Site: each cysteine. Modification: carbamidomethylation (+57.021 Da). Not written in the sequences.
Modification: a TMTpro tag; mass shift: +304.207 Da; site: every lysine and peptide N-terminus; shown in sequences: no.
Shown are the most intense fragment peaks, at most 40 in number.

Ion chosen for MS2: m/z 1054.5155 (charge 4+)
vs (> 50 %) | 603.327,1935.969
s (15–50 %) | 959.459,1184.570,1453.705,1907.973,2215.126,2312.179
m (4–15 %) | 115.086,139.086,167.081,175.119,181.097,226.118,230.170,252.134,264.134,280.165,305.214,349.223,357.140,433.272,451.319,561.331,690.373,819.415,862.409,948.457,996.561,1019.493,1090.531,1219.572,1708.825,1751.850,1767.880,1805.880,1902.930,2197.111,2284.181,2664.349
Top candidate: QQEEEAAEPRPPTPAPLS(+79.97)PPPSAPTAPQPSGDPLMSR [almost certain]
Intensity explained: 85% | Bonds covered: 19 of 36 | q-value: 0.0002 | Protein match: Phostensin (Ppp1r18, Q8BQ30) | Residues: 395-431 | Taxon: Mus musculus | Neutral mass: 4214.033 Da | Residues whose order the peaks leave open: P9-T13, P14-A15, P16-S18, P21-A23, P24-A26, P27-Q28, S30-D32, P33-S36
Interpreted peaks: 175.119 -> y1, 226.118 -> PQ internal, 305.214 -> whole tag, 357.140 -> PSGD internal, 433.272 -> b1, 561.331 -> b2, 603.327 -> y5, 690.373 -> b3, 819.415 -> b4, 862.409 -> y8, 948.457 -> b5, 959.459 -> y9, 1019.493 -> b6, 1090.531 -> b7, 1184.570 -> y11, 1219.572 -> b8, 1453.705 -> y14, 1708.825 -> y17, 1767.880 -> b13, 1805.880 -> y18, 1902.930 -> y19, 1907.973 -> a15, 1935.969 -> b15, 2215.126 -> b18-H3PO4, 2312.179 -> b19-H3PO4, 2664.349 -> b23-H3PO4

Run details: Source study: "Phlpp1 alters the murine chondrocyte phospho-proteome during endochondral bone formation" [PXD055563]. Organism: Mus musculus. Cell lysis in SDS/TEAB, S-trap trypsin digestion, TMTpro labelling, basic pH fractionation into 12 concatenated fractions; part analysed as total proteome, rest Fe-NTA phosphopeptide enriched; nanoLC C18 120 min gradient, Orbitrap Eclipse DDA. Proteolysis: trypsin.